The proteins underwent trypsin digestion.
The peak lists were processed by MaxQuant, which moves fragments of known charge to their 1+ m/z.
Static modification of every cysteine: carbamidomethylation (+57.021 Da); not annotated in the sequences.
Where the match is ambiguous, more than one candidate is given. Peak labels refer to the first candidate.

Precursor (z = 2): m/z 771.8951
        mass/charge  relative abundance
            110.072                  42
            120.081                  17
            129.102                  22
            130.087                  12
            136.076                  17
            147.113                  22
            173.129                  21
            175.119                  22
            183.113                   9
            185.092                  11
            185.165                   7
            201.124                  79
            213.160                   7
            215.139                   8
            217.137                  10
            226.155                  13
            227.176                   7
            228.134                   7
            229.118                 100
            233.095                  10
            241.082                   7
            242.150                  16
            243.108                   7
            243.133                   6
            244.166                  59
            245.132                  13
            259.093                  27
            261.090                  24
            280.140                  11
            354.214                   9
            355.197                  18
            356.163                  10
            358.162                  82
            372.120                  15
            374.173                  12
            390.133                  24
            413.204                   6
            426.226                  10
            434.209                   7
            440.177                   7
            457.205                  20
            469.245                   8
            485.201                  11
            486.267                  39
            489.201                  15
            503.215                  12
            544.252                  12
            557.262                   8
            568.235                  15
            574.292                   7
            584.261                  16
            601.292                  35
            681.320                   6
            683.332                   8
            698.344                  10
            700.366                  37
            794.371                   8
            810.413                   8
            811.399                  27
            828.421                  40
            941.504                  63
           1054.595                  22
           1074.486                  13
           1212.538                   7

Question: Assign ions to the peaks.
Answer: 229.118: b2; 358.162: b3; 201.124: a2; 941.504: y8; 244.166: y2; 828.421: y7; 486.267: y4; 700.366: y6; 601.292: y5; 259.093: internal EE; 811.399: y7-NH3; 390.133: internal EEM; 261.090: internal EM; 129.102: y1-H2O; 1054.595: y9; 147.113: y1; 457.205: internal QVDN; 355.197: y3-NH3; 242.150: internal LQ; 372.120: internal EEM-H2O; 489.201: b4; 245.132: internal ML; 226.155: y2-H2O; 374.173: internal EML; 130.087: y1-NH3; 503.215: internal EEML; 233.095: internal EM-CO; 356.163: internal EML-H2O; 217.137: internal ML-CO; 354.214: y3-H2O; 810.413: y7-H2O; 469.245: y4-NH3; 683.332: y6-NH3; 228.134: internal QV; 243.108: internal NQ; 227.176: internal LL; 241.082: internal EE-H2O

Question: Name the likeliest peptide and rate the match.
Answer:
  VEEMLLQVDNQPK (confidence 99%)

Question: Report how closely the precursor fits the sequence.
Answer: The theoretical m/z is 771.8952, which gives an error of -0.2 ppm.

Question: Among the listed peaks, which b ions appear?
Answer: b2, b3 and b4.